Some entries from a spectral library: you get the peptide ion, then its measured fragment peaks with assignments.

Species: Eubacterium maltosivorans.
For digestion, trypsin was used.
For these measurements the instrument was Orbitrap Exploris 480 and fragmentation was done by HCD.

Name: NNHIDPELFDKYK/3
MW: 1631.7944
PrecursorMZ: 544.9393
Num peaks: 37
102.05 310 imm(E)
119.08 103
120.08 611 imm(F)
129.10 746 y1-H2O
130.09 126 y1-NH3
136.08 408 imm(Y)
147.11 238 y1
157.13 292
185.13 104
217.08 167
225.77 86
226.16 127
244.10 119
244.13 149
244.17 999
310.18 147 y2
500.30 93
528.28 166
553.29 129 y4
594.26 292 b5
618.83 197
668.36 165
700.36 330 y5
703.89 101
713.86 160
722.86 197
724.90 206
779.40 160
785.32 104
820.36 156 b7
821.35 119
835.42 102
843.95 88
844.44 118
901.47 121
1016.45 96
1017.89 108
Certainty: near certain